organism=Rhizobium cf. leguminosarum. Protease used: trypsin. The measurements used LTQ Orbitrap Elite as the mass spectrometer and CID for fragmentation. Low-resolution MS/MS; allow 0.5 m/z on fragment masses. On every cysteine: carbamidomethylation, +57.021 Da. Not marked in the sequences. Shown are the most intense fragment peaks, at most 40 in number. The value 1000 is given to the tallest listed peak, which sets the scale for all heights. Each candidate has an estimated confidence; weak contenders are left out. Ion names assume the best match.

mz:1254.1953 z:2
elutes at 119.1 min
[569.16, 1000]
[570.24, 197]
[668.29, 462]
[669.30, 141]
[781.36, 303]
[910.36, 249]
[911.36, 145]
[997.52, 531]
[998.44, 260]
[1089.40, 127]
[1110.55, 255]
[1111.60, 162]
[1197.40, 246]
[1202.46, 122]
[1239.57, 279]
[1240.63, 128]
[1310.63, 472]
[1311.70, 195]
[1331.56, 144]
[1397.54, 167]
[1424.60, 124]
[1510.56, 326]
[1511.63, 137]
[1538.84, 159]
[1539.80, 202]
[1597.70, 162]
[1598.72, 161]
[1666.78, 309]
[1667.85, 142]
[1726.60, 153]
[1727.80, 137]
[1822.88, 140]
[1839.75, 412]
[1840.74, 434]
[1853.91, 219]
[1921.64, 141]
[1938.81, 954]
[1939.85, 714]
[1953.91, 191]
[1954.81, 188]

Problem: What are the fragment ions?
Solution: y5 569.16; y5+i 570.24; y6 668.29; y6+i 669.30; y7 781.36; y8 910.36; y8+i 911.36; y9 997.52; y9+i 998.44; y10 1110.55; y10+i 1111.60; b11 1197.40; y11 1239.57; y11+i 1240.63; y12 1310.63; y12+i 1311.70; b13 1397.54; b14 1510.56; b14+i 1511.63; y14 1538.84; b15 1597.70; b15+i 1598.72; y15 1666.78; y15+i 1667.85; b16 1726.60; b17 1839.75; b17+i 1840.74; b18 1938.81; b18+i 1939.85; y17 1953.91; y17+i 1954.81

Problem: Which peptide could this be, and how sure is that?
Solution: {"AAGIQLTWQDIAELSEIVPLLAR": "99%"}

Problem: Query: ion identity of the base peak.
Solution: At m/z 569.16 the ion is y5, which denotes the last 5 residues (PLLAR), charge 1+.

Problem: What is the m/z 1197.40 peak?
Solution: For m/z 1197.40, the assignment is b11: the first 11 residues (AAGIQLTWQDI), charge 1+.

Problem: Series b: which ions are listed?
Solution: b11, b13, b14, b15, b16, b17 and b18.

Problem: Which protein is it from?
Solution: Phosphogluconate dehydratase (edd, A0A6N9ZEP9, Rhizobium laguerreae), residues 315 to 337; the same sequence is also encoded elsewhere (other genes: 1).